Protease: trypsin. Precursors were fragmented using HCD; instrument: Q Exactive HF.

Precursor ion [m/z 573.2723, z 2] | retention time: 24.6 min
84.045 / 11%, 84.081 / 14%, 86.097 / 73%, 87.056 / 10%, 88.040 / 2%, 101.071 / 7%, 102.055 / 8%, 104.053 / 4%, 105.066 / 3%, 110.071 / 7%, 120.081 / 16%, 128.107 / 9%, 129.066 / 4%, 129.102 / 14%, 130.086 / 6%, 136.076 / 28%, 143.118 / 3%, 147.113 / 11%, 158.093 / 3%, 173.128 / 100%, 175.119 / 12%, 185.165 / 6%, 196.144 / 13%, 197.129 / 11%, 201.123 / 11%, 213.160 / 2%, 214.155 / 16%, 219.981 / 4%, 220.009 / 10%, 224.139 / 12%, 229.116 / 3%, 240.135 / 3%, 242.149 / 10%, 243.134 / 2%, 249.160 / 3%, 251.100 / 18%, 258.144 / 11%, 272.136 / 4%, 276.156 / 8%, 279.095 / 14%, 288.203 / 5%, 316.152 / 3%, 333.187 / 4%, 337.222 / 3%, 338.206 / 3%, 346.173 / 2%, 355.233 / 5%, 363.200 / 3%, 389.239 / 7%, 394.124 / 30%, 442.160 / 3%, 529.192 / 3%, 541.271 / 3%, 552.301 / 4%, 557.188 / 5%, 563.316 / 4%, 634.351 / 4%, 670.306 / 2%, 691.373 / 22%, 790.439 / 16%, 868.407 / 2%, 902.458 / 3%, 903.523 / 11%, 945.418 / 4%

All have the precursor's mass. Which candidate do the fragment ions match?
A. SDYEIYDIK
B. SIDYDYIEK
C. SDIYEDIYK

(B)

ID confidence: 99%
Peak annotations:
173.128	a2
86.097	imm(L/I)
394.124	int(DYD)
136.076	imm(Y)
251.100	int(DY-CO)
129.102	y1-H2O
279.095	int(DY)
84.081	imm(K-NH3)
147.113	y1
84.045	imm(E-H2O)
201.123	b2
258.144	y2-H2O
102.055	imm(E)
276.156	y2
389.239	y3
130.086	y1-NH3
557.188	int(DYDY)
945.418	y7
552.301	y4
442.160	int(YDY)
229.116	int(ID)
316.152	b3
88.040	imm(D)
243.134	int(IE)